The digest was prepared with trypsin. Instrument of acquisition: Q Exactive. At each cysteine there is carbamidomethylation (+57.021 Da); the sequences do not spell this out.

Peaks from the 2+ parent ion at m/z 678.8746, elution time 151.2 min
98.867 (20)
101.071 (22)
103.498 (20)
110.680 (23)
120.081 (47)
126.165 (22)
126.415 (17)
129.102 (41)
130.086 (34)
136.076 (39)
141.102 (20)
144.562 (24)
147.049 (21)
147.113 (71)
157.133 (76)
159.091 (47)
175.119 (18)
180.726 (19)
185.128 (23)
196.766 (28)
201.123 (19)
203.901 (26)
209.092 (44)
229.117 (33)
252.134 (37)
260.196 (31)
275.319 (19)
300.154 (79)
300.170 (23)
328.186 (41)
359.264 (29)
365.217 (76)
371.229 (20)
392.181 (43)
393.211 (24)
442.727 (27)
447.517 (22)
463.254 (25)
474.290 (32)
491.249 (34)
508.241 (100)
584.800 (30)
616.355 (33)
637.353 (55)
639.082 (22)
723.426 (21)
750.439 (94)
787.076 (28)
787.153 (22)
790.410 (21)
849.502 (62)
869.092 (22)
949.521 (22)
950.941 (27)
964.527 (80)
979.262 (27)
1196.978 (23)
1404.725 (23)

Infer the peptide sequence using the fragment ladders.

The precursor at m/z 678.8746 with charge 2+ has a neutral mass of 1355.735 Da.

y series | from C-terminus | start H2O + H+ (19.018):
y1 147.113: +128.095 = K
y2 260.196: +113.083 = L/I
y3 359.264: +99.068 = V
y4 474.290: +115.026 = D
y5 637.353: +163.063 = Y
y6 750.439: +113.086 = L/I
y7 849.502: +99.063 = V
y8 964.527: +115.025 = D
The gap from the last y ion to the whole peptide (MH+) is 392.21, which corresponds to an unassigned stretch

Here is the b series, read from the N-terminus and starting from a proton (1.007):
b2 209.092: +208.085 = perhaps A + H (order unknown)
b4 393.211: +184.119 = perhaps A + L/I (order unknown)
b5 508.241: +115.030 = D

So far the sequence reads [208.085 Da][184.119 Da]DVLYDVLK, with masses in place of the unread parts. I and L are not distinguished.

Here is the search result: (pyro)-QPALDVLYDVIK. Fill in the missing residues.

- (pyro)-QP: calculated 208.085, observed 208.085
- AL: calculated 184.121, observed 184.119
Its calculated mass is 1355.734 Da, and the precursor gives 1355.735.

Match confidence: confident
Annotated peaks:
immonium Q: 101.071
y1-H2O: 129.102
y1-NH3: 130.086
immonium Y: 136.076
y1: 147.113
b2: 209.092
a3: 252.134
y2: 260.196
internal ALD: 300.154
internal LDV: 328.186
y3: 359.264
a4: 365.217
internal LYD: 392.181
b4: 393.211
y4: 474.290
internal DVLY: 491.249
b5: 508.241
y5: 637.353
y6: 750.439
y7: 849.502
y8: 964.527